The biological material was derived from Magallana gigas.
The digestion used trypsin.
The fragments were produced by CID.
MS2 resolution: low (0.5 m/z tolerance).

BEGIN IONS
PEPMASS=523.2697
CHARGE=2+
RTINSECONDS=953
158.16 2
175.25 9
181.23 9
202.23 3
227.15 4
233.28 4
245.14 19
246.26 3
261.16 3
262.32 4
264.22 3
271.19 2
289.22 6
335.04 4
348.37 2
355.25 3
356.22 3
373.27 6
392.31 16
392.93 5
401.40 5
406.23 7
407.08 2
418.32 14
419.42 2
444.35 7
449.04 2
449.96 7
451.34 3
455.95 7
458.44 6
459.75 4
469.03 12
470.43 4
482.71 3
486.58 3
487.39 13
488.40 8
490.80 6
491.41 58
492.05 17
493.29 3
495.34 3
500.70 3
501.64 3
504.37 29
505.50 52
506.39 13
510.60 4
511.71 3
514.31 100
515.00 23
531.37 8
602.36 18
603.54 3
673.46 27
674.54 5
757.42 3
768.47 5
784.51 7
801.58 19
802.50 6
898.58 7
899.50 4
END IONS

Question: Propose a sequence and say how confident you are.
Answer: M[Oxidation]PQAAIEAAK, almost certain

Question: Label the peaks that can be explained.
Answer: 289.22 y3+, 418.32 y4+, 531.37 y5+, 602.36 y6+, 673.46 y7+, 801.58 y8+, 898.58 y9+, 245.14 b2+, 373.27 b3+, 444.35 b4+, 757.42 b7+, 899.50 b9+, 271.19 y3-H2O+, 784.51 y8-NH3+, 392.31 y8-H2O++, 227.15 b2-H2O+, 355.25 b3-H2O+, 356.22 b3-NH3+, 514.31 parent-H2O++, 419.42 y4+ isotope, 603.54 y6+ isotope, 674.54 y7+ isotope, 802.50 y8+ isotope

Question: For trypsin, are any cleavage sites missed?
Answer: No, none.

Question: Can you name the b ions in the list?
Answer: b2, b3, b4, b7 and b9.

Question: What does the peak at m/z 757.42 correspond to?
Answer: The ion b7+ gives the peak at m/z 757.42; it corresponds to the first 7 residues (MPQAAIE), charge 1+.

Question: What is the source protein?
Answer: alanine transaminase (CGI_10016485, K1QAF3), residues 416 to 425; number of other genes with the same peptide: 1.